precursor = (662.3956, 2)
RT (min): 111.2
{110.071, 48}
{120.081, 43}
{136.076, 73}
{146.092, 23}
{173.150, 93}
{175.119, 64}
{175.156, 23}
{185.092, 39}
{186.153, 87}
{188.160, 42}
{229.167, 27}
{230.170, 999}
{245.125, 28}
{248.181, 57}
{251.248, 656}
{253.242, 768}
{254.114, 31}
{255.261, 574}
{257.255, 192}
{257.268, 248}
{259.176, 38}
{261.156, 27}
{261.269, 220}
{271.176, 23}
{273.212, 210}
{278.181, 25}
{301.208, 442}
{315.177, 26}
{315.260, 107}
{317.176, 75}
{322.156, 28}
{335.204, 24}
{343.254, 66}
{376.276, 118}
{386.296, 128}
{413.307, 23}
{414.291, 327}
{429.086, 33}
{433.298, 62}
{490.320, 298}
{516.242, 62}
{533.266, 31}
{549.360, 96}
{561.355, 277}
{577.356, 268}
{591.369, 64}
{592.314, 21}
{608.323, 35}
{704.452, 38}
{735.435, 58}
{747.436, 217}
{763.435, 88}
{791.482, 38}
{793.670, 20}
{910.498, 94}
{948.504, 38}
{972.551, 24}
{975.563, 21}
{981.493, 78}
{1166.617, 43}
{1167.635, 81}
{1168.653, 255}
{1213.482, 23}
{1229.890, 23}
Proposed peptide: [TMT6plex]-ALYWAGGK[TMT6plex], near certain
Mods: a TMT 6/10/11-plex tag on the N-terminus and a TMT 6/10/11-plex tag on K8
Elemental formula: C58[13C]8H100N12[15N]2O14
Precursor mass error: +1.1 ppm
Explained intensity: 45%
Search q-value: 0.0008
Neutral mass: 1322.777 Da
Assignments: 136.076 = immonium Y, 230.170 = whole tag, 273.212 = a1, 301.208 = b1, 376.276 = y1, 386.296 = a2, 414.291 = b2, 433.298 = y2, 490.320 = y3, 549.360 = a3, 561.355 = y4, 577.356 = b3, 735.435 = a4, 747.436 = y5, 763.435 = b4, 910.498 = y6

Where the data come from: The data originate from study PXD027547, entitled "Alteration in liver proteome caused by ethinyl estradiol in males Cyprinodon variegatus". Source species: Cyprinodon variegatus. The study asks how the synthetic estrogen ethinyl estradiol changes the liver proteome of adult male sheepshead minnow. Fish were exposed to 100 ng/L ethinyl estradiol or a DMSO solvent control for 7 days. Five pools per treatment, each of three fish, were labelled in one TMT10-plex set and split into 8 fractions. Recorded for this sample: run type: fraction series; material: liver; sex: male; TMT mix: 5 ethinyl estradiol 100 ng/L pools and 5 solvent control (DMSO) pools; time: 7 days exposure. Cleaved with trypsin. Mass spectrometer used: LTQ Orbitrap Elite.